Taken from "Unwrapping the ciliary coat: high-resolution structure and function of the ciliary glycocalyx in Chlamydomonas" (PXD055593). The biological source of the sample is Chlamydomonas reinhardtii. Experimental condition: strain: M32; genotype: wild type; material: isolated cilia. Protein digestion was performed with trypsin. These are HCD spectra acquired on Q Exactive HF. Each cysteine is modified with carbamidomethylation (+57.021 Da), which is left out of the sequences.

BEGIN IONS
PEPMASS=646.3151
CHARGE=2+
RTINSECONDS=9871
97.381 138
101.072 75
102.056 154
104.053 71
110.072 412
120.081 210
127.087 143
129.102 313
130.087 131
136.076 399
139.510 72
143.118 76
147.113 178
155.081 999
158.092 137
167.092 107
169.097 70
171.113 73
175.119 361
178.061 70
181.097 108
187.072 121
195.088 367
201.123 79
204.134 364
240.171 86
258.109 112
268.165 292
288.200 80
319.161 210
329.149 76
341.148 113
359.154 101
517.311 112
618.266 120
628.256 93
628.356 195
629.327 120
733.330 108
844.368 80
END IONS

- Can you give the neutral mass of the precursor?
  Mass (neutral) 1290.616 Da, computed as (m/z − 1.00728) × 2.

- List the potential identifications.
  PGLYQGDELDGK
Reliability: almost certain

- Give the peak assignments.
  147.11 -> y_1, 204.13 -> y_2, 319.16 -> y_3, 733.33 -> y_7, 155.08 -> b_2, 268.17 -> b_3, 129.10 -> y_1-H2O, 130.09 -> y_1-NH3, 844.37 -> y_8-NH3, 127.09 -> a_2, 240.17 -> a_3, 143.12 -> int GL-CO, 171.11 -> int GL, 101.07 -> immonium Q, 102.06 -> immonium E, 136.08 -> immonium Y

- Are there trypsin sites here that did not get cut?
  Zero missed sites.

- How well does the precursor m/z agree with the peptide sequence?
  The deviation from the calculated m/z of 646.3119 is +5.0 ppm.